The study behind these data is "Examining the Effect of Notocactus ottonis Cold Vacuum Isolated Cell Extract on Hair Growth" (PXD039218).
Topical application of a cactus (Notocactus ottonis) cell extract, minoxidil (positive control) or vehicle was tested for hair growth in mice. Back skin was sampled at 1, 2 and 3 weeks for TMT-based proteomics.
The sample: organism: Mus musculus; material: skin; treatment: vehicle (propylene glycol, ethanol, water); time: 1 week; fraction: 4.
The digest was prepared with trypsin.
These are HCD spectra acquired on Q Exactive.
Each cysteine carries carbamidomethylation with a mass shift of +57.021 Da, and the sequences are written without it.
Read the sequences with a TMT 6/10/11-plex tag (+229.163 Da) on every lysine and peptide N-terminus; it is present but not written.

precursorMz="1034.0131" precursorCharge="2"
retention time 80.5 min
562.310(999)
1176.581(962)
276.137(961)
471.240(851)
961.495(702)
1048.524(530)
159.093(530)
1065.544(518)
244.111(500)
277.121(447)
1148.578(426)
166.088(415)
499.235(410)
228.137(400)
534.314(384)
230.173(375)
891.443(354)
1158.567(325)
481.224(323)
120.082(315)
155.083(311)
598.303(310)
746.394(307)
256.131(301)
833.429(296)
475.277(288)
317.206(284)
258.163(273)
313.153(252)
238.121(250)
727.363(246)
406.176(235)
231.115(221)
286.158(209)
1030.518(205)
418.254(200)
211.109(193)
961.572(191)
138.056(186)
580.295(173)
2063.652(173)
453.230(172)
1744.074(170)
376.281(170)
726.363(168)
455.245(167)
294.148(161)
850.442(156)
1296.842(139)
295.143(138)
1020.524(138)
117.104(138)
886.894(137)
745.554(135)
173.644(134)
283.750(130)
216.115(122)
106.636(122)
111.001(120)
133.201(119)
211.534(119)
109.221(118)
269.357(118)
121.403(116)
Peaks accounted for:
y1+: 166.088
y2+: 294.148
y8+: 891.443
b1+: 317.206
b2+: 418.254
b3+: 475.277
b4+: 562.310
b6+: 746.394
b7+: 833.429
b8+: 961.495
b9+: 1048.524
b10+: 1176.581
y2-H2O+: 276.137
y2-NH3+: 277.121
b9-H2O+: 1030.518
b10-H2O+: 1158.567
a4+: 534.314
a9+: 1020.524
int PGT-H2O: 238.121
int PGT: 256.131
int SQP-H2O: 295.143
int SQP: 313.153
int GWVQ: 471.240
int PGTGW: 499.235
int PGTGWV: 598.303
F immonium: 120.082
W immonium: 159.093
tag ion: 230.173
First choice: STGSPSSQSQPGTGWVQF
Confidence: 0.99
Molecular formula: C87[13C]4H136N23[15N]O31; Precursor mass error: +10.1 ppm; Bond coverage: 11 of 17; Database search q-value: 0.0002; Precursor neutral mass: 2066.012 Da; Residues the ladder does not order: P5-S6, P11-V16